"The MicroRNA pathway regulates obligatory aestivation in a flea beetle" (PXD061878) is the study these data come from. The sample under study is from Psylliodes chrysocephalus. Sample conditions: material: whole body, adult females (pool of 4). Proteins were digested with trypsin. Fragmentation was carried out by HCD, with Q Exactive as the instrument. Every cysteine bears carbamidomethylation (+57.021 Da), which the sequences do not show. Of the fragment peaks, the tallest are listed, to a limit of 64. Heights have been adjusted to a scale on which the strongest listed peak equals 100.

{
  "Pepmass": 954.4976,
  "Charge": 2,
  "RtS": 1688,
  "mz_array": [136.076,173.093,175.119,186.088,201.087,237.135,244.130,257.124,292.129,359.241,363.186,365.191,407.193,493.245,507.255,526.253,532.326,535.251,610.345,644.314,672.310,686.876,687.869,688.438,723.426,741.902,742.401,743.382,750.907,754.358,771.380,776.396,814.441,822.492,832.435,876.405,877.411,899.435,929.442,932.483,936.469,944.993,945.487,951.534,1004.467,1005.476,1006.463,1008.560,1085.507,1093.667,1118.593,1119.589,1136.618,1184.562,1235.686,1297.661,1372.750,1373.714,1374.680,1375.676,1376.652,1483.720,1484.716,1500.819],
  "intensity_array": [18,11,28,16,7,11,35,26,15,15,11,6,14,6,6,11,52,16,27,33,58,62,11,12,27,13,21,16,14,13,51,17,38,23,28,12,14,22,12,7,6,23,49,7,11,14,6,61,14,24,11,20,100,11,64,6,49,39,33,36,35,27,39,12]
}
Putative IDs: {"SGVYQHVEGEVLGGHAIR": 0.90}
PTMs: none
Monoisotopic mass: 1906.9650 Da
Error: +8.2 ppm
Source protein: Peptidase C1A papain C-terminal domain-containing protein (PSYICH_LOCUS7939, A0A9P0G9G2)
Protein's organism: Psylliodes chrysocephalus
What each peak is: 1008.56 is y10, 672.31 is b6, 771.38 is b7, 945.49 is precursor-H2O^2, 244.13 is b3, 644.31 is a6, 175.12 is y1, 723.43 is y7, 610.35 is y6, 822.49 is y8, 1119.59 is y11-H2O, 136.08 is imm(Y), 743.38 is a7, 535.25 is b5, 359.24 is y3, 407.19 is b4, 754.36 is b7-NH3, 951.53 is y9, 365.19 is internal QHV, 507.26 is a5